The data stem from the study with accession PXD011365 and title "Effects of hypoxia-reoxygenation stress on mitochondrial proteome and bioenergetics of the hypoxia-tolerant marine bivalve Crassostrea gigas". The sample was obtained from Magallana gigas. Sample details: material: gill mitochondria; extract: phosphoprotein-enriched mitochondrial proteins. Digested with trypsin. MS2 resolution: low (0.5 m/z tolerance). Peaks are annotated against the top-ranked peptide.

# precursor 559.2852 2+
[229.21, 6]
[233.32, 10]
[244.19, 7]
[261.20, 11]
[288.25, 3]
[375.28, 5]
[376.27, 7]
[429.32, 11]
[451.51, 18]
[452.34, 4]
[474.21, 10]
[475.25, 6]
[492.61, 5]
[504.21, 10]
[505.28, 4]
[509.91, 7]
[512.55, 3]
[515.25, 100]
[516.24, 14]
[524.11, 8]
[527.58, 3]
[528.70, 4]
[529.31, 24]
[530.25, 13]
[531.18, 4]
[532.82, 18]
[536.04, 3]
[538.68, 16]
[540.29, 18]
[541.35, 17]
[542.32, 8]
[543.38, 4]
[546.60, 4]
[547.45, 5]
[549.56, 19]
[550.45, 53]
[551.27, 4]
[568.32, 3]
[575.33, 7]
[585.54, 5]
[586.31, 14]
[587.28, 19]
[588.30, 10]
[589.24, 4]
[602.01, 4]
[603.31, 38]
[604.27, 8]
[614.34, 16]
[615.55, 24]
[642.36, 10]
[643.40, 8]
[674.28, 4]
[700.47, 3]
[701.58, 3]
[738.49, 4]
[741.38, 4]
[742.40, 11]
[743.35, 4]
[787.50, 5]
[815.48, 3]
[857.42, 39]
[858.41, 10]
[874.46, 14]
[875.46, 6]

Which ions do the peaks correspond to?
515.25 y4
614.34 y5 +V
742.40 y6 +Q
857.42 y7 +D
429.32 y7^2
261.20 b2 +FL
376.27 b3 +D
504.21 b4 +Q
603.31 b5 +V
700.47 b6 +P
586.31 b5-NH3
233.32 a2
575.33 a5
550.45 parent-H2O^2
505.28 b4 13C
516.24 y4 13C
604.27 b5 13C
743.35 y6 13C
858.41 y7 13C

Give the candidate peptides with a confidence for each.
FLDQVPNER
Confidence: 99%

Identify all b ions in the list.
b2, b3, b4, b5 and b6.

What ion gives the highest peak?
The identity of the m/z 515.25 peak is y4: the last 4 residues (PNER), charge 1+.